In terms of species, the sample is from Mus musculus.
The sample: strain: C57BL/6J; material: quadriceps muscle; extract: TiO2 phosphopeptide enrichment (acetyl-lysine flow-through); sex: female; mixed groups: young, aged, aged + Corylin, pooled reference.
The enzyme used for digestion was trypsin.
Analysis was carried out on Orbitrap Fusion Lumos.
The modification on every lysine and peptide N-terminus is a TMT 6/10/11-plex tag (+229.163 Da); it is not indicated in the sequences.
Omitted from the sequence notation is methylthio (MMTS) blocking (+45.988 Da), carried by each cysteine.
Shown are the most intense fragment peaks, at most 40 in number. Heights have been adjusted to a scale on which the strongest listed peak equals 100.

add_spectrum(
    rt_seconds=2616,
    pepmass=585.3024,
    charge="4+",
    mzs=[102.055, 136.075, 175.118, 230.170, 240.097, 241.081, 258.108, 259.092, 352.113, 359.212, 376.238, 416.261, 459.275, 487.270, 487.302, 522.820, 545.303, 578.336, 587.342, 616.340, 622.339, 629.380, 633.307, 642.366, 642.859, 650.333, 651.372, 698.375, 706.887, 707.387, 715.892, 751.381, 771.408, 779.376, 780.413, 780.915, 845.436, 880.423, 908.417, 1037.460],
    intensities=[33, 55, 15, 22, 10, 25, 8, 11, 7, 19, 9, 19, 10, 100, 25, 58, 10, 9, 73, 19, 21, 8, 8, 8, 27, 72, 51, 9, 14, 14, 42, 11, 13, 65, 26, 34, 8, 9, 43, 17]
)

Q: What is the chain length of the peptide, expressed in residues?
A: Residues: 15.

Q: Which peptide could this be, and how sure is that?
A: EQYEEEQEAKAELQR (confidence 99%)

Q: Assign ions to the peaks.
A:
* 102.055 = imm E
* 136.075 = imm Y
* 175.118 = y1+
* 230.170 = whole tag
* 240.097 = int. EQ-H2O
* 241.081 = int. EE-H2O
* 258.108 = int. EQ
* 259.092 = int. EE
* 359.212 = b1+
* 416.261 = y3+
* 459.275 = a2+
* 487.270 = b2+
* 487.302 = y6++
* 522.820 = y7++
* 545.303 = y4+
* 578.336 = y8-H2O++
* 587.342 = y8++
* 616.340 = y5+
* 622.339 = a3+
* 629.380 = int. EAKA
* 633.307 = b3-NH3+
* 642.366 = y9-H2O++
* 642.859 = y9-NH3++
* 650.333 = b3+
* 651.372 = y9++
* 706.887 = y10-H2O++
* 707.387 = y10-H2O++ isotope
* 715.892 = y10++
* 751.381 = a4+
* 771.408 = y11-H2O++
* 779.376 = b4+
* 780.413 = y11++
* 780.915 = y11++ isotope
* 880.423 = a5+
* 908.417 = b5+
* 1037.460 = b6+

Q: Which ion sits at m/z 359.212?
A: For m/z 359.212, the assignment is b1+: the first residue (E), charge 1+.

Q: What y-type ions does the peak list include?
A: y1, y3, y4, y5, y6, y7, y8, y9, y10 and y11.

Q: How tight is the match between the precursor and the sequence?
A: The calculated m/z equals 585.3036; accordingly, the error equals -2.1 ppm.